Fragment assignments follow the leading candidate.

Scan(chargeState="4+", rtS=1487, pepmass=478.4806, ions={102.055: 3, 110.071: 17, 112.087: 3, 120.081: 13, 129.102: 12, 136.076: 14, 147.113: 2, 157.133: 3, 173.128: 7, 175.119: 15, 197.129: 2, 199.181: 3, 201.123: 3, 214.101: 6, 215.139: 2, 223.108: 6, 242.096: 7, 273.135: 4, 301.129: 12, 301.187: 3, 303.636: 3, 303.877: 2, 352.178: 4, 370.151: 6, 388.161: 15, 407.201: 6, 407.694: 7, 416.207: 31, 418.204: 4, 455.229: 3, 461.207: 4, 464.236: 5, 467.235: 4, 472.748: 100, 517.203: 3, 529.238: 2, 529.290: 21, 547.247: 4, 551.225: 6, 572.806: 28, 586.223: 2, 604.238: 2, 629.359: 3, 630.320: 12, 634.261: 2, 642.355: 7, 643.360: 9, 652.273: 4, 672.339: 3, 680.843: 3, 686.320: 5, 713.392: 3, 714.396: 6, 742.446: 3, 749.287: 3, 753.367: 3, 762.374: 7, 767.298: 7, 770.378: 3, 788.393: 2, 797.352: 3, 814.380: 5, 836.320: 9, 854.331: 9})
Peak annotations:
| m/z | ion |
|---|---|
| 175.119 | y1 |
| 418.204 | y3 |
| 547.247 | y4 |
| 352.178 | y5^2 |
| 416.207 | y6^2 |
| 472.748 | y7^2 |
| 529.290 | y8^2 |
| 572.806 | y9^2 |
| 630.320 | y10^2 |
| 680.843 | y11^2 |
| 762.374 | y12^2 |
| 388.161 | b3 |
| 551.225 | b4 |
| 652.273 | b5 |
| 767.298 | b6 |
| 854.331 | b7 |
| 529.238 | y4-H2O |
| 686.320 | y5-NH3 |
| 814.380 | y6-NH3 |
| 407.201 | y6-H2O^2 |
| 407.694 | y6-NH3^2 |
| 464.236 | y7-NH3^2 |
| 753.367 | y12-H2O^2 |
| 370.151 | b3-H2O |
| 634.261 | b5-H2O |
| 749.287 | b6-H2O |
| 836.320 | b7-H2O |
| 223.108 | a2 |
| 173.128 | SL-CO internal |
| 201.123 | SL internal |
| 273.135 | YH-CO internal |
| 301.129 | YH internal |
| 517.203 | HYTD internal |
| 102.055 | imm(E) |
| 110.071 | imm(H) |
| 112.087 | imm(R-NH3) |
| 136.076 | imm(Y) |
Matches:
1. SYHYTDSLLQRENER [almost certain, 99%]
Chemical formula: C81H123N25O29; Bond coverage: 11 of 14; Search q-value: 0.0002

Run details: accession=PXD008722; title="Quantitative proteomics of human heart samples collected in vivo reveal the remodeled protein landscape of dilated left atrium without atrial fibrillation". Taxon: Homo sapiens. The sample: material: right atrium biopsy; clinical group: mitral valve regurgitation; fraction: 7. Proteolysis: trypsin. The instrument was Q Exactive, and the fragmentation method was HCD.